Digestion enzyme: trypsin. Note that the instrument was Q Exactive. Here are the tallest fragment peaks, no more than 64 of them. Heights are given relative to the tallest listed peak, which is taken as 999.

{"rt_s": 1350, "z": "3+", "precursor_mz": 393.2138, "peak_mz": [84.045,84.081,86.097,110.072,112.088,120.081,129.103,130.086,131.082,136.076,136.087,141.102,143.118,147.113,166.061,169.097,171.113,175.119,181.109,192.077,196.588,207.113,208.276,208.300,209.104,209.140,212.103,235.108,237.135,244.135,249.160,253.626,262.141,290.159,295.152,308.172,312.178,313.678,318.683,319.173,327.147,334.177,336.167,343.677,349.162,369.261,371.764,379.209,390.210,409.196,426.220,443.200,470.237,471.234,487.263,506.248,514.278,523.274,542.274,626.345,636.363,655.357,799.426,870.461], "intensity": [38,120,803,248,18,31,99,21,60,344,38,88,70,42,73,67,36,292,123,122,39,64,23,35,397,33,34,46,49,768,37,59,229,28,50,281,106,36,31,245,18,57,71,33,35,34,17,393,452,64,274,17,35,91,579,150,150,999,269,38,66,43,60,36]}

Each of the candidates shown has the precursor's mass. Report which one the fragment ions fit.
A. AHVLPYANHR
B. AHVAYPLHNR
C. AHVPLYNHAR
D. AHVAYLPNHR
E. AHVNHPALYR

Option D, AHVAYLPNHR. Looking at matched b and y ions, we get 6 for A, 10 for B, 4 for C, 14 for D and 4 for E.

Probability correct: 0.99
Marked peaks: Imm-L/I = 86.097; Imm-H = 110.072; Imm-R-NH3 = 112.088; Imm-Y = 136.076; int. VA-CO = 143.118; int. VA = 171.113; y1 = 175.119; a2 = 181.109; int. AY-CO = 207.113; b2 = 209.104; int. HV-CO = 209.140; int. PN = 212.103; int. AY = 235.108; int. HV = 237.135; y4-NH3^2 = 253.626; y4^2 = 262.141; b3-H2O = 290.159; y2-NH3 = 295.152; b3 = 308.172; y2 = 312.178; y5^2 = 318.683; b6-H2O^2 = 319.173; int. VAY = 334.177; int. PNH = 349.162; b4 = 379.209; y3-NH3 = 409.196; y3 = 426.220; int. HVAY = 471.234; y4-NH3 = 506.248; a5 = 514.278; y4 = 523.274; b5 = 542.274; y5 = 636.363; b6 = 655.357; y6 = 799.426; y7 = 870.461